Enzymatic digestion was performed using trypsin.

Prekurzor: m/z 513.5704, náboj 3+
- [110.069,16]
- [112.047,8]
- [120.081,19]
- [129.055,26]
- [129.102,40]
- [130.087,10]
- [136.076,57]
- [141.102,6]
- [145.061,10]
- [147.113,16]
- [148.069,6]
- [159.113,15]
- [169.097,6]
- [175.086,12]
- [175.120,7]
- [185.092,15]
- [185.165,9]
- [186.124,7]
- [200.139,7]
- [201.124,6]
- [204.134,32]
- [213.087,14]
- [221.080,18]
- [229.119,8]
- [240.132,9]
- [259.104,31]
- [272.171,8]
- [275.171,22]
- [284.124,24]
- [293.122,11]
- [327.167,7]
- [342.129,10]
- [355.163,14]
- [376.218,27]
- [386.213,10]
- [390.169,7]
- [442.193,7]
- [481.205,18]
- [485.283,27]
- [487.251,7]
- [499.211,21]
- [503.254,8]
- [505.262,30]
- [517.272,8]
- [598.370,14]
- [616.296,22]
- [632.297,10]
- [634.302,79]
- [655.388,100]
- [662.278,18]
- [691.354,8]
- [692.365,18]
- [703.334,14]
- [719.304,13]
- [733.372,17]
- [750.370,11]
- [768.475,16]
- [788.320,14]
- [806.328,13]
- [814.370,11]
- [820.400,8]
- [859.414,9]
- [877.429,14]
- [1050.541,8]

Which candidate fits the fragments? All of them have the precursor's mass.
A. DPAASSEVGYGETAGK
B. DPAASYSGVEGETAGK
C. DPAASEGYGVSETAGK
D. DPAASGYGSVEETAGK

D
b and y ions that find a matching peak: 10 for A, 9 for B, 10 for C and 17 for D.

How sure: 0.98
Annotation: 634.30 (y6), 136.08 (imm(Y)), 129.10 (y1-H2O), 204.13 (y2), 505.26 (y5), 376.22 (y4), 284.12 (b3), 616.30 (y6-H2O), 275.17 (y3), 499.21 (b6), 662.28 (b7), 481.21 (b6-H2O), 733.37 (y7), 147.11 (y1), 185.09 (a2), 355.16 (b4), 788.32 (b9-H2O), 877.43 (y9), 703.33 (y15-H2O²⁺), 213.09 (b2), 719.30 (b8), 806.33 (b9), 145.06 (internal SG), 130.09 (y1-NH3), 240.13 (internal PAA), 859.41 (y9-H2O), 820.40 (y8), 229.12 (internal VE), 186.12 (y2-H2O), 327.17 (a4), 487.25 (y5-H2O), 442.19 (b5), 201.12 (internal VE-CO), 169.10 (internal PA), 141.10 (internal PA-CO)